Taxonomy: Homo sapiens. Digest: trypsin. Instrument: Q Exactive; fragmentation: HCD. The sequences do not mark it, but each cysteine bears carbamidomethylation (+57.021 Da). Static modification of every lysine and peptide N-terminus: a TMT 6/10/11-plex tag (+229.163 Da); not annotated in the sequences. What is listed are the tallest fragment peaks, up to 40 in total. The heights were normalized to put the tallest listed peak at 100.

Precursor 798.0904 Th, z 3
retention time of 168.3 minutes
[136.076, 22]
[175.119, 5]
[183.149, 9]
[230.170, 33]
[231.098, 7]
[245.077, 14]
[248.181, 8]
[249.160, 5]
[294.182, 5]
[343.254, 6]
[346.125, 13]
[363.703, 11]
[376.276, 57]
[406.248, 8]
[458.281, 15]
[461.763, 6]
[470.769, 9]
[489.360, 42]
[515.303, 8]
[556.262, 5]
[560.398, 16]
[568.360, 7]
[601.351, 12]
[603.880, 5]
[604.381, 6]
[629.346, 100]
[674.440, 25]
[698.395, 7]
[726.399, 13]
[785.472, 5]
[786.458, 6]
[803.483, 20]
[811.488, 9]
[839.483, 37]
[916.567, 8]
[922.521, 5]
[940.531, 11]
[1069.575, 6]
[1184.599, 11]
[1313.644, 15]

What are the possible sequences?
LDGNPITEDEYLENALK
Assignment confidence: very high, 99%

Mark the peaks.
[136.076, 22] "imm(Y)"
[175.119, 5] "?"
[183.149, 9] "?"
[230.170, 33] "whole tag"
[231.098, 7] "int(TE)"
[245.077, 14] "int(ED)"
[248.181, 8] "?"
[249.160, 5] "?"
[294.182, 5] "?"
[343.254, 6] "b1"
[346.125, 13] "int(TED)"
[363.703, 11] "?"
[376.276, 57] "y1"
[406.248, 8] "?"
[458.281, 15] "b2"
[461.763, 6] "?"
[470.769, 9] "?"
[489.360, 42] "y2"
[515.303, 8] "b3"
[556.262, 5] "int(PITED)"
[560.398, 16] "y3"
[568.360, 7] "?"
[601.351, 12] "a4"
[603.880, 5] "?"
[604.381, 6] "?"
[629.346, 100] "b4"
[674.440, 25] "y4"
[698.395, 7] "?"
[726.399, 13] "b5"
[785.472, 5] "y5-H2O"
[786.458, 6] "y5-NH3"
[803.483, 20] "y5"
[811.488, 9] "a6"
[839.483, 37] "b6"
[916.567, 8] "y6"
[922.521, 5] "b7-H2O"
[940.531, 11] "b7"
[1069.575, 6] "b8"
[1184.599, 11] "b9"
[1313.644, 15] "b10"

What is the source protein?
Guanylate-binding protein 4 (GBP4, Q96PP9), residues 204 to 220.

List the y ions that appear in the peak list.
y1, y2, y3, y4, y5 and y6.

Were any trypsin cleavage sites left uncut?
It has none.